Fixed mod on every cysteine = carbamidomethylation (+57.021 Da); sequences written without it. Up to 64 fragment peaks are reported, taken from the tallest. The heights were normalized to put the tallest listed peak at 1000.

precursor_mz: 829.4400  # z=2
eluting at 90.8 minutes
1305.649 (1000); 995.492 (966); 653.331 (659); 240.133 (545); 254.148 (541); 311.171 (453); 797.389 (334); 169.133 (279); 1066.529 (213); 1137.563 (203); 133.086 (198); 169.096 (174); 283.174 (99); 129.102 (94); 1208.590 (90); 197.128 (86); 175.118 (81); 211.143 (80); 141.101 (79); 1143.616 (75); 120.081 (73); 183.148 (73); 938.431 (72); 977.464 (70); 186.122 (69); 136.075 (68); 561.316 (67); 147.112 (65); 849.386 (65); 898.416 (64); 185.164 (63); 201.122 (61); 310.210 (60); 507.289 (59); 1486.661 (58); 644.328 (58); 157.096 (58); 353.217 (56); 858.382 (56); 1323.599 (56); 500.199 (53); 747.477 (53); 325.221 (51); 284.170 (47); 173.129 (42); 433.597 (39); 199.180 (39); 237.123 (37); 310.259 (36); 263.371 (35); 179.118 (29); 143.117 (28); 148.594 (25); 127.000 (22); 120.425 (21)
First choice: (+43.01)-LPVPAAAPTPWETHK
Confidence: 0.90
Mods: carbamylation on the N-terminus; Chemical formula: C77H116N20O21; Theoretical neutral mass: 1656.8624 Da; Precursor mass error: +1.8 ppm; Explained intensity: 76%; Bond coverage: 10 of 14; Protein match: Transducin beta-like protein 3 (TBL3, Q12788); Neutral mass: 1656.865 Da
Interpreted peaks: y1 +K (147.112), y2 +H (284.170), y6 (797.389), y8 +PT (995.492), y9 +A (1066.529), y10 +A (1137.563), y11 +A (1208.590), y12 +P (1305.649), y12^2 (653.331), b1 +(+43.01)-L (157.096), b2 +P (254.148), b3 +V (353.217), y12-H2O^2 (644.328), a1 (129.102), a3 (325.221), int(PA-CO) (141.101), int(PA) (169.096), int(PV-CO) (169.133), int(PV) (197.128), int(PAA) (240.133), int(PAAA) (311.171), int(PVPAAA) (507.289)

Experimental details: The sample analysed here came from Homo sapiens. The sample: run type: fraction series; strain: HEK293; material: cells; dose: 1 mg peptide; fraction: 03. enzyme=trypsin. The technique used to fragment the peptides was HCD.